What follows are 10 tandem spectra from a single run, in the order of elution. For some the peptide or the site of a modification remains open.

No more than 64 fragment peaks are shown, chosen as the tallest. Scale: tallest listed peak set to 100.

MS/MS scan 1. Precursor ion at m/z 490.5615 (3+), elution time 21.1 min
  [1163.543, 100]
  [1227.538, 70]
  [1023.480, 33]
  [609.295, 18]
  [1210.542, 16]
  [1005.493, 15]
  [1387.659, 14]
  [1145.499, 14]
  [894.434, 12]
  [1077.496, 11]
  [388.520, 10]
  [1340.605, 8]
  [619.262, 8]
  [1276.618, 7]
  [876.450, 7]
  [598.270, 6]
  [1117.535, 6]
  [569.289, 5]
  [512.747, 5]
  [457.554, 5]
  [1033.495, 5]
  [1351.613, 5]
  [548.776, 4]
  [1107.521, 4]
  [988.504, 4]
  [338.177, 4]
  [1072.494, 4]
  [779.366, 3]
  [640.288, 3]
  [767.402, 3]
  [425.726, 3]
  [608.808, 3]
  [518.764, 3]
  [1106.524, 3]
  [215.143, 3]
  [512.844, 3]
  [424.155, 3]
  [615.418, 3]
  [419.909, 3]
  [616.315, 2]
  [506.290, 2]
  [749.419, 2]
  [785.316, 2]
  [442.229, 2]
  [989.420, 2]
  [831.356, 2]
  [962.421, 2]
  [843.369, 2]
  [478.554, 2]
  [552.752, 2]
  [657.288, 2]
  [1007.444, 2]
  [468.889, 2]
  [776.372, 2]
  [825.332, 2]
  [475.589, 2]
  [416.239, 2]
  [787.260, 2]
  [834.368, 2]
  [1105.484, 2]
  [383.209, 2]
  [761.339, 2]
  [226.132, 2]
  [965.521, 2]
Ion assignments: 215.143 [a2], 383.209 [y6^2], 609.295 [y5], 843.369 [b7-H2O], 894.434 [y7], 1023.480 [y8], 1163.543 [y10-CH4SO], 1227.538 [y10], 1276.618 [y11-CH4SO], 1340.605 [y11]
Assignment: ELGM(+15.99)EERPYSSR 0.95
Explained intensity: 52%

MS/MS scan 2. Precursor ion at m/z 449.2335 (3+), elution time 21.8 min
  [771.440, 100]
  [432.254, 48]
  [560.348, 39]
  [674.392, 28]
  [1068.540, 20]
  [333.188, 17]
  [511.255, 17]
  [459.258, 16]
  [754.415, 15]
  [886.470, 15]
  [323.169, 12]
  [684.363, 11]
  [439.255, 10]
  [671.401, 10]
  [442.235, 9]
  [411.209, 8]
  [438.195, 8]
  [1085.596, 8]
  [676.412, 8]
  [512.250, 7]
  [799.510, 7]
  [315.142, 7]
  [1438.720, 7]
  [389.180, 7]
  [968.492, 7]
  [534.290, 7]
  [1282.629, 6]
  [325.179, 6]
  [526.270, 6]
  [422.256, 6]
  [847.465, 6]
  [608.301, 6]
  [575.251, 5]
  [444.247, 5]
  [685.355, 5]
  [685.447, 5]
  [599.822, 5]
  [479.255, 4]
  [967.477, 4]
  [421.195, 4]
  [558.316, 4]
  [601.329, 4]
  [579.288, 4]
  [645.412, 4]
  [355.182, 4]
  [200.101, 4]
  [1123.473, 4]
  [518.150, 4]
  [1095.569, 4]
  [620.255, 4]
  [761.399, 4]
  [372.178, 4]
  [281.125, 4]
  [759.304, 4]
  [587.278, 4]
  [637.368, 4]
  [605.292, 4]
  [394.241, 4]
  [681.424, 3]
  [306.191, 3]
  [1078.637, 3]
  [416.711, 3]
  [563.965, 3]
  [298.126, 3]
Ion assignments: 200.101 [internal-QA], 333.188 [y3], 389.180 [b3], 432.254 [y4], 479.255 [y9^2], 534.290 [y10-H2O^2], 560.348 [y5], 575.251 [b5], 599.822 [y11^2], 608.301 [b6-CH4SO], 674.392 [y6], 754.415 [y7-NH3], 771.440 [y7], 886.470 [y8], 1068.540 [y10-NH3]
Assignment: M(+15.99)LQADPNKVSAR 0.99
Explained intensity: 52%

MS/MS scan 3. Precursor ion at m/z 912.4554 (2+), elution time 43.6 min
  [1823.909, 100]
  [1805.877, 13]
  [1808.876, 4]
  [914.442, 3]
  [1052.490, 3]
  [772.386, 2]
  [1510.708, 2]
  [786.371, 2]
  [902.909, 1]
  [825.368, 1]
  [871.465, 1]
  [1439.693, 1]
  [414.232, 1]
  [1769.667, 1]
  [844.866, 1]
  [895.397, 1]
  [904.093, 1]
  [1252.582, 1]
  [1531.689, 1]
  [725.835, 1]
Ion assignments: 825.368 [y6], 1052.490 [y8], 1252.582 [y10], 1823.909 [prec]
Assignment: KVSASVAEVQEQYTER 0.60; anything else 0.40

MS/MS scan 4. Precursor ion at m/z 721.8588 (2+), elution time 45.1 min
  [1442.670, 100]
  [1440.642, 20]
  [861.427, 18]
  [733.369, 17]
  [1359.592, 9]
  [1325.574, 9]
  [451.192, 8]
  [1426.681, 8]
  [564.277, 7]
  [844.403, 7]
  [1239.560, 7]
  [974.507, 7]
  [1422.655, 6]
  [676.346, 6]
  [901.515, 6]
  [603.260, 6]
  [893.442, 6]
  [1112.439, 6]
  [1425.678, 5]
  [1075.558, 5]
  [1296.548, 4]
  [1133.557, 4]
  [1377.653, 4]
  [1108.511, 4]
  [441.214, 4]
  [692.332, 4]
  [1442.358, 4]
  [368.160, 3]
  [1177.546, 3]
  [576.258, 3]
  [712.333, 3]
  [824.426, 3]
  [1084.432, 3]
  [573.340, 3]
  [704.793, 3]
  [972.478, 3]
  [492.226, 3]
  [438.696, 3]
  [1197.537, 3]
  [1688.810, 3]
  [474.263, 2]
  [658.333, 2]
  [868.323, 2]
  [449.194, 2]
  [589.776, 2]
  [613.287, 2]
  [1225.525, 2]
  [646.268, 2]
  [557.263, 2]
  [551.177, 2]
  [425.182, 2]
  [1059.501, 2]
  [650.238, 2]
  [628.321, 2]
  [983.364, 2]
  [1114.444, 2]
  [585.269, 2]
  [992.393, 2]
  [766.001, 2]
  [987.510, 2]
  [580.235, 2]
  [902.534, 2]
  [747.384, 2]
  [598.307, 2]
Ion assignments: 451.192 [b4-H2O], 492.226 [y4], 564.277 [b5-H2O], 603.260 [y5-NH3], 692.332 [b6-H2O], 733.369 [y6], 844.403 [y7-NH3], 861.427 [y7], 974.507 [y8], 1075.558 [y9]
Assignment: (-17.03)-QQQTLQLQEESK 0.90
Explained intensity: 22%

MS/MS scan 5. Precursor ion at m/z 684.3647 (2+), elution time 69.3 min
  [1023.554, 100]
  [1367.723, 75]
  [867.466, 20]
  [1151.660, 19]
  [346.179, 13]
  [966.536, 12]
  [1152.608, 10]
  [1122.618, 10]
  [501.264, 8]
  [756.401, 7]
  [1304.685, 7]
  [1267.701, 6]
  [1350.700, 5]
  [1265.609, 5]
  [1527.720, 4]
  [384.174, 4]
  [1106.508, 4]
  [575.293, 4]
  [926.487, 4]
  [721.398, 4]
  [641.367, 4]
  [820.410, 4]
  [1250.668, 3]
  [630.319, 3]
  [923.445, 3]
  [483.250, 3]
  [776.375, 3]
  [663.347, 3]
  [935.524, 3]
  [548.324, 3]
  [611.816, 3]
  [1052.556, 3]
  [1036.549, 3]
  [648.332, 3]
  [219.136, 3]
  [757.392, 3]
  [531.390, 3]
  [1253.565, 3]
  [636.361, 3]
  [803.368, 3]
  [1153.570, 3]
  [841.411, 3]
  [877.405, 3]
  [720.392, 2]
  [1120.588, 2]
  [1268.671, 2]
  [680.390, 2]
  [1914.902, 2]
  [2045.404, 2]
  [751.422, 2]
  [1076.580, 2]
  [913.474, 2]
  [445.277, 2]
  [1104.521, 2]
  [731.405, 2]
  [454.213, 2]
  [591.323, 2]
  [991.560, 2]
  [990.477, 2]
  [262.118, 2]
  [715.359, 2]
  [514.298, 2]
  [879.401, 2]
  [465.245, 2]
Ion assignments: 445.277 [y4], 483.250 [b5-H2O], 501.264 [b5], 630.319 [b6-H2O], 648.332 [b6], 720.392 [y6], 867.466 [y7], 923.445 [b8], 966.536 [y8], 1036.549 [b9], 1151.660 [y10], 1367.723 [prec]
Assignment: TDGKVFQFLNAK 0.99
Explained intensity: 36%
Likely interfering peptide: M(+15.99)VVPGLDGAQIPR (2+), giving 346.179 [b3], 641.367 [y6], 756.401 [y7], 1023.554 [y10], 1122.618 [y11]

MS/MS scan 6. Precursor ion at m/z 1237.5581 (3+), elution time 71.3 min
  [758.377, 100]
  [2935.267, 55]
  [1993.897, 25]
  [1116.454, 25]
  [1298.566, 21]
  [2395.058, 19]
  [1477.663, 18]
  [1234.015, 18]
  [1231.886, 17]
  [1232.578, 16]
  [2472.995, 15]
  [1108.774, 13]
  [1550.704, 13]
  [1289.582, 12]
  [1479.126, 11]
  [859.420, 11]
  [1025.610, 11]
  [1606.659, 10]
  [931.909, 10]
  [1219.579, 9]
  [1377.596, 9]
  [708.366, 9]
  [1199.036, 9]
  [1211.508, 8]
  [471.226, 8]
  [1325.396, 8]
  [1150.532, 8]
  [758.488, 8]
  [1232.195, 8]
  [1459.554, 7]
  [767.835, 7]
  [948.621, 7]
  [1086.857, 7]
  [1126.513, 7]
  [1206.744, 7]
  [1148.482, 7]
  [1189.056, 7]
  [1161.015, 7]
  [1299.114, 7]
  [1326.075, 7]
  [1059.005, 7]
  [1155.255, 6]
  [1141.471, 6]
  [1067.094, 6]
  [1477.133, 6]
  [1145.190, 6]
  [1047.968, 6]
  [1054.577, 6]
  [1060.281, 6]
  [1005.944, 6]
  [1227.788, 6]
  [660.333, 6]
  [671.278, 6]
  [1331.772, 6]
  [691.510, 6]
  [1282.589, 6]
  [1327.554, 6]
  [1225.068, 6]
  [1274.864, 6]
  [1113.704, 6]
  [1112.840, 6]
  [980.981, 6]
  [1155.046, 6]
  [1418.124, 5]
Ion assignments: 671.278 [b7-NH3], 758.377 [y6], 859.420 [y7], 1116.454 [b12], 1126.513 [y21-NH3^2], 1231.886 [prec-NH3^3], 1289.582 [y25-NH3^2], 2395.058 [b25], 2935.267 [b31-H2O]
Assignment: GQPGNAYDGAGQPSAAYLSM(+15.99)SQGAVANANSTPPPYER 0.60; anything else 0.40

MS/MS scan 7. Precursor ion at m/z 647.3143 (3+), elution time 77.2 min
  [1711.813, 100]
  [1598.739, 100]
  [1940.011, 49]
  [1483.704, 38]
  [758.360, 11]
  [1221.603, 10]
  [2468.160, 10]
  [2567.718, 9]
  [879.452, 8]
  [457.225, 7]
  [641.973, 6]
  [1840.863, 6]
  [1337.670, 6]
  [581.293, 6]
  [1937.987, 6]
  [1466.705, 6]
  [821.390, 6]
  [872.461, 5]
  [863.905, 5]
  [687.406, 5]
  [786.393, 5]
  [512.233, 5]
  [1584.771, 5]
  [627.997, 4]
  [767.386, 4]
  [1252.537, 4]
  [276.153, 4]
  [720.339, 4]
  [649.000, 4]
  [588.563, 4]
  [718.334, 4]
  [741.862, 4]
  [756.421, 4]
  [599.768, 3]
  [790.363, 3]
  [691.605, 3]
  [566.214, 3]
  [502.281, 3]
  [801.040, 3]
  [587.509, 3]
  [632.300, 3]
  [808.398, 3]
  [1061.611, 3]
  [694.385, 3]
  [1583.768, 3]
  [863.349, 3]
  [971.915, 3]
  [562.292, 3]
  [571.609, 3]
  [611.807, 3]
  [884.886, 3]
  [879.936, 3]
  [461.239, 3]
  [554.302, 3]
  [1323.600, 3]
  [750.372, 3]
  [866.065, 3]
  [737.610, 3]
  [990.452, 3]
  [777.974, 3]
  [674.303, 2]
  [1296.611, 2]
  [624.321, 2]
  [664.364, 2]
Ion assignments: 276.153 [y2], 457.225 [b4], 581.293 [y5], 694.385 [y6], 990.452 [b8], 1221.603 [y10], 1466.705 [y12-NH3], 1483.704 [y12], 1598.739 [y13], 1711.813 [y14]
Assignment: DLIDFDDRQQIYAAEK 0.99
Explained intensity: 51%

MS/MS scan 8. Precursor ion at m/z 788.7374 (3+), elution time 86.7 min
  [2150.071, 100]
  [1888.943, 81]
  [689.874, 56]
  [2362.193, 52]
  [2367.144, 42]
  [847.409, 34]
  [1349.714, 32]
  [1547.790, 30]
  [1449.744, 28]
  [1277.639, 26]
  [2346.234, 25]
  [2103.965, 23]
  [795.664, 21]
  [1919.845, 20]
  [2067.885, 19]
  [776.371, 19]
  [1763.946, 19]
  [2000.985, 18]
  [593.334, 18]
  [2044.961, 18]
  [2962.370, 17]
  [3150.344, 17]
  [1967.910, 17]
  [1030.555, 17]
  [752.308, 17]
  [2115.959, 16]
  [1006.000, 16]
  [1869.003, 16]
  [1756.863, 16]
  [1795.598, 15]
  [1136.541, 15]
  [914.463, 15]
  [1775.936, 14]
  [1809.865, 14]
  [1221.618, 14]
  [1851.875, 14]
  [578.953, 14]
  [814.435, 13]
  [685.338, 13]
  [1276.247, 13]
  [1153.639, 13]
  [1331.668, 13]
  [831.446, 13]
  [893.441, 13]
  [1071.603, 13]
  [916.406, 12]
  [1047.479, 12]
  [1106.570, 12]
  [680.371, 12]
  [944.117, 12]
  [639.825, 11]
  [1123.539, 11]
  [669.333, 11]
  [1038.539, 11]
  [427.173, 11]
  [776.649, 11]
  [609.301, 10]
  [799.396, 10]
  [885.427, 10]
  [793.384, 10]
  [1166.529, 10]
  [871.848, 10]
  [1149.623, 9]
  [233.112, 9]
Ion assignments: 639.825 [b14^2], 680.371 [b6], 799.396 [y7-H2O], 1221.618 [b13], 1547.790 [b17], 1775.936 [b19], 2150.071 [b22]
Assignment: TKAIEHADGGVAAGVAVLDNPYPV 0.90
Explained intensity: 15%

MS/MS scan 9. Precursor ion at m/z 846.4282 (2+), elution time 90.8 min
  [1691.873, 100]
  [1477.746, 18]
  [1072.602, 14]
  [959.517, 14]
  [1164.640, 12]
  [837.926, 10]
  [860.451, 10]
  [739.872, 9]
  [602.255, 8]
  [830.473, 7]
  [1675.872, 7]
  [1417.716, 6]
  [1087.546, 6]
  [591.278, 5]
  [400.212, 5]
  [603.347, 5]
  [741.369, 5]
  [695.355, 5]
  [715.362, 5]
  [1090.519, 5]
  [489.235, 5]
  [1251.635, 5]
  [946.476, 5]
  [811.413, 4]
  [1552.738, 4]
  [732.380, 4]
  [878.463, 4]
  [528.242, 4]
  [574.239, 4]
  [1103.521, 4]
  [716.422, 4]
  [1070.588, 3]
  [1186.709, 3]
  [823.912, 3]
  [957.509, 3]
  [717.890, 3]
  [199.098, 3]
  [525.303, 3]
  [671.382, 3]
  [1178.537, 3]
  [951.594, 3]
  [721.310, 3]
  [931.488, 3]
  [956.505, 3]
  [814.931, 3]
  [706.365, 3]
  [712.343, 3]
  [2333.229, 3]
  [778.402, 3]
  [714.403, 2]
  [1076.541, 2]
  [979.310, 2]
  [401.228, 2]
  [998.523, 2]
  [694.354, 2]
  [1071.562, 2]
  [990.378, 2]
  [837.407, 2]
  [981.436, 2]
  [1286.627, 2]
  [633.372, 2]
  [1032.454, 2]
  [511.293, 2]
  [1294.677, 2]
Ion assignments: 602.255 [b7-H2O], 603.347 [y5], 830.473 [y7], 837.926 [prec-NH3^2], 959.517 [y8], 1072.602 [y9], 1691.873 [prec]
Assignment: M(+15.99)GAGSSIIENLQSQLK 0.90
Explained intensity: 41%

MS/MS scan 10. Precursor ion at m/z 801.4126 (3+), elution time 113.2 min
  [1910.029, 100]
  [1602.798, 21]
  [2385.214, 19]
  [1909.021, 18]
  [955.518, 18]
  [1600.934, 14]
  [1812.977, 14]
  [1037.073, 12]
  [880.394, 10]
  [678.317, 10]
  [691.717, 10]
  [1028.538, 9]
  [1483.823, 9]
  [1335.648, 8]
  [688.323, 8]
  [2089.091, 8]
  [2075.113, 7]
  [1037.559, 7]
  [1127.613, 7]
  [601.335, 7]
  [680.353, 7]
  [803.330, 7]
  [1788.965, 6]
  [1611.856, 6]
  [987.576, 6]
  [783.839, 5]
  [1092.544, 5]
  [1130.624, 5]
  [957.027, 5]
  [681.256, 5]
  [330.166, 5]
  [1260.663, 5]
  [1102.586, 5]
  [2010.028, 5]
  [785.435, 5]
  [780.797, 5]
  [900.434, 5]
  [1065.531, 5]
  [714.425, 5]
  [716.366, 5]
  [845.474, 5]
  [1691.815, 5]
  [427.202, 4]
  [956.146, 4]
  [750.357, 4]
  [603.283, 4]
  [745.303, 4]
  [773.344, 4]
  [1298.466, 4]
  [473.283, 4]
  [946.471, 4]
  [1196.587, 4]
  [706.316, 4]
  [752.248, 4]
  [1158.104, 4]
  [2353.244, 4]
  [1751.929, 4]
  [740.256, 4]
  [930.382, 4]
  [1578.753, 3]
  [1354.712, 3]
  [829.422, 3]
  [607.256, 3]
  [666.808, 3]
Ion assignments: 330.166 [b3], 473.283 [y4], 601.335 [y5], 714.425 [y6], 955.518 [y17^2], 1028.538 [y9], 1127.613 [y10], 1483.823 [y13], 1812.977 [y16], 1910.029 [y17]
Assignment: (+42.01)-SSLYPSLEDLKVDQAIQAQVR 0.90
Explained intensity: 34%

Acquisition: Species of origin: Homo sapiens. The study examines protein persulfidation and total proteome changes in esophageal epithelium across healthy squamous, reflux-exposed (GERD) and metaplastic (Barrett's esophagus) tissue from patients. Experimental models altering hydrogen sulfide levels are also used. Sample details: material: esophageal biopsy. The peptides result from digestion with trypsin. Note that the instrument was timsTOF Pro 2.